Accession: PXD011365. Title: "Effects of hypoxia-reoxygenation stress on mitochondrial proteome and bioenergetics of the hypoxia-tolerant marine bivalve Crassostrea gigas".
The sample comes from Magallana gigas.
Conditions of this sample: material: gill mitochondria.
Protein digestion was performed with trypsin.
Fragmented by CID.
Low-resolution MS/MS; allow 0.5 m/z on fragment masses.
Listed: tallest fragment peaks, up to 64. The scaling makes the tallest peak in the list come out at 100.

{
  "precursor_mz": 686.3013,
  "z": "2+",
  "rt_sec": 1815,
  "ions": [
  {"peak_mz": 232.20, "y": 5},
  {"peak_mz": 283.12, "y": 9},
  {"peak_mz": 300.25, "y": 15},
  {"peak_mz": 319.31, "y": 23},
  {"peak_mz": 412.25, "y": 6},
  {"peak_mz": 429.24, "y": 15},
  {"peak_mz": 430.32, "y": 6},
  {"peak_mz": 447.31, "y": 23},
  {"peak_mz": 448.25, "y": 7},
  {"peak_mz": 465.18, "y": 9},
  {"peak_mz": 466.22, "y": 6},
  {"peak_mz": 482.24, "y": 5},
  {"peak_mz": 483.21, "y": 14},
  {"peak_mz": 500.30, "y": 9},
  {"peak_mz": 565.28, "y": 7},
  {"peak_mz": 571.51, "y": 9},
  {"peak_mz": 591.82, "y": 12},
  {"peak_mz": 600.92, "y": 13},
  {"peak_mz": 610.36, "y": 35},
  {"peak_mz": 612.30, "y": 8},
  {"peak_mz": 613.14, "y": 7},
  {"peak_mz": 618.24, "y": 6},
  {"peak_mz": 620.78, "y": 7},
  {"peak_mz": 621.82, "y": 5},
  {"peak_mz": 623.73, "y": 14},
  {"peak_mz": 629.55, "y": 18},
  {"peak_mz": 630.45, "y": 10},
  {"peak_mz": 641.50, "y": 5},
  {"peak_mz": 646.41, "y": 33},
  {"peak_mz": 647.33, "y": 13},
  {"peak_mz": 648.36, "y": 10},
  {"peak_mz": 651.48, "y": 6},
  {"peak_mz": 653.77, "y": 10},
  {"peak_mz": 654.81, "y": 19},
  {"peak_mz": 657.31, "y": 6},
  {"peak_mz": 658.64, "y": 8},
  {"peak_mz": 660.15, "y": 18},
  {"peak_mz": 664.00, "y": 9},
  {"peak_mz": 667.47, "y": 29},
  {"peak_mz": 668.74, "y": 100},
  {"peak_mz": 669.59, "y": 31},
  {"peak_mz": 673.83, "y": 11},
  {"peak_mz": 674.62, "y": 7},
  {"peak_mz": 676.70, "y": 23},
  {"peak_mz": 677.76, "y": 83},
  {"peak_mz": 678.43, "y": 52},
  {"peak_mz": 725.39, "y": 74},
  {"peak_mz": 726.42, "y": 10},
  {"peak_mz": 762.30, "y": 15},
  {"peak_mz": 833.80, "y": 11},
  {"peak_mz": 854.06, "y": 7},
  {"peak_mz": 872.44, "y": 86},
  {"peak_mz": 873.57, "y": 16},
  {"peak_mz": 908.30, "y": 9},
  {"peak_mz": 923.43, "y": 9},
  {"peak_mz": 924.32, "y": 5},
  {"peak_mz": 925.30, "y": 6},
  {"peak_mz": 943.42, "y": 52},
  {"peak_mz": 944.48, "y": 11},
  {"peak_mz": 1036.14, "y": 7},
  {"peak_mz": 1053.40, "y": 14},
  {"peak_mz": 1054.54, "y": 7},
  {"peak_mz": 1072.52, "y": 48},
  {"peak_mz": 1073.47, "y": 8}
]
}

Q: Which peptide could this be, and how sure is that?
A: NGQEAFDYQSGR
Assignment confidence: almost certain, 99%

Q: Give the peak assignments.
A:
- 232.20: y2+
- 283.12: b3-NH3+
- 300.25: b3+
- 319.31: y3+
- 412.25: b4-NH3+
- 429.24: b4+
- 447.31: y4+
- 448.25: y4+ isotope
- 482.24: b5-H2O+
- 483.21: b5-NH3+
- 500.30: b5+
- 600.92: y10++
- 610.36: y5+
- 629.55: y11++
- 677.76: precursor-H2O++
- 725.39: y6+
- 726.42: y6+ isotope
- 762.30: b7+
- 872.44: y7+
- 873.57: y7+ isotope
- 908.30: b8-NH3+
- 925.30: b8+
- 943.42: y8+
- 944.48: y8+ isotope
- 1053.40: b9+
- 1072.52: y9+
- 1073.47: y9+ isotope

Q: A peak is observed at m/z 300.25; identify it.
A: m/z 300.25 is assigned as b3+, that is, the first 3 residues (NGQ), charge 1+.

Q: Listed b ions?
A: b3, b4, b5, b7, b8 and b9.